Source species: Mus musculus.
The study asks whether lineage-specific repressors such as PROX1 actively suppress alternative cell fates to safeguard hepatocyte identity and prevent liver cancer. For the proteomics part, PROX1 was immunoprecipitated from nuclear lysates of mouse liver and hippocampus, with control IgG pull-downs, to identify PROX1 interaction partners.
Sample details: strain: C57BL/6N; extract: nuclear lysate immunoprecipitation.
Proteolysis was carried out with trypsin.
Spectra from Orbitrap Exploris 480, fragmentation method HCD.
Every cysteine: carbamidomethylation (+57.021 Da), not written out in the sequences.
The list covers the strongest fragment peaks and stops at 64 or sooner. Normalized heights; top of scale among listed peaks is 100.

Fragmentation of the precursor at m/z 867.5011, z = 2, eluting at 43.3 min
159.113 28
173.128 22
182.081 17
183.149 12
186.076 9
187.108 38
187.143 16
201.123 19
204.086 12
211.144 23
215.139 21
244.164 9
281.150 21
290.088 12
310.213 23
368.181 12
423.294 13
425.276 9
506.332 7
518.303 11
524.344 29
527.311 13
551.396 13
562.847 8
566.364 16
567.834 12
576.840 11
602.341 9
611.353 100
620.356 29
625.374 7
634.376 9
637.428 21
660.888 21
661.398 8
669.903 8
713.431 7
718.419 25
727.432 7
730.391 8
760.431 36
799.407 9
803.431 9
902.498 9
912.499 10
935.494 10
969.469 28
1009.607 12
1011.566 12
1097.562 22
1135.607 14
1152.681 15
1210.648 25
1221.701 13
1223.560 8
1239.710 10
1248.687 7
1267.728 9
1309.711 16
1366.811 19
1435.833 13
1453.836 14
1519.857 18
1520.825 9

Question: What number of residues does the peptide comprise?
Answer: Its length is 16 residues.

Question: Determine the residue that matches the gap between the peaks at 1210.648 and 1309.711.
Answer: The interval measures 99.063 and matches valine (V), residue mass 99.068.

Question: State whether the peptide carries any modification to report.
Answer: None.

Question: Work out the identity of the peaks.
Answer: y(1) (182.081) | a(2) (187.143) | b(2) (215.139) | y(2) (281.150) | internal PLV (310.213) | y(3) (368.181) | internal PLVL (423.294) | b(4) (425.276) | b(5)-H2O (506.332) | b(5) (524.344) | b(12)-H2O++ (625.374) | b(12)++ (634.376) | b(6) (637.428) | b(14)-H2O++ (718.419) | b(14)++ (727.432) | y(14)++ (760.431) | y(9) (969.469) | y(10) (1097.562) | y(11) (1210.648) | b(12) (1267.728) | y(12) (1309.711) | b(13) (1366.811) | b(14)-H2O (1435.833) | b(14) (1453.836) | y(14) (1519.857)

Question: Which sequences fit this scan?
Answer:
* LTPLVLKPFGNSVSVY	0.99

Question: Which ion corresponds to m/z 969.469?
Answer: The peak at m/z 969.469 is y(9): the last 9 residues (PFGNSVSVY), charge 1+.

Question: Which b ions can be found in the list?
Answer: b2, b4, b5, b6, b12, b13 and b14.